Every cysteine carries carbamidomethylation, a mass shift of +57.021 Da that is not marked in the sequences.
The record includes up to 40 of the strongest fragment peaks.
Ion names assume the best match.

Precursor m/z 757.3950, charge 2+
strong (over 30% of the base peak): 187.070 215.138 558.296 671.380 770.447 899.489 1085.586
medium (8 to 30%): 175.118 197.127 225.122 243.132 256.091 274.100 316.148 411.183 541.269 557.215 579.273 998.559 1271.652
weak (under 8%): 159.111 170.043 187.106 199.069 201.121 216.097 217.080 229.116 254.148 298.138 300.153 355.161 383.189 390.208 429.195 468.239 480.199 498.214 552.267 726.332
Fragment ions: 159.111 [internal-SV-CO] | 175.118 [y1] | 187.070 [internal-GE] | 187.106 [internal-SV] | 199.069 [internal-ES-H2O] | 201.121 [internal-VE-CO] | 215.138 [a2] | 216.097 [internal-SQ] | 217.080 [internal-ES] | 225.122 [b2-H2O] | 229.116 [internal-VE] | 243.132 [b2] | 256.091 [internal-GES-H2O] | 274.100 [internal-GES] | 298.138 [internal-ESV-H2O] | 300.153 [b3] | 316.148 [internal-ESV] | 390.208 [y3] | 411.183 [b4-H2O] | 429.195 [b4] | 498.214 [b5-H2O] | 541.269 [y5-NH3] | 558.296 [y5] | 671.380 [y6] | 726.332 [b7-H2O] | 770.447 [y7] | 899.489 [y8] | 998.559 [y9] | 1085.586 [y10] | 1271.652 [y12]
Plausible peptides: {"ELGESVEVLPASQR": 0.99}
Theoretical neutral mass: 1512.7784 Da; Mass error: -1.9 ppm; Observed mass: 1512.775 Da

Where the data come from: The enzyme used for digestion was trypsin. Instrument | Q Exactive.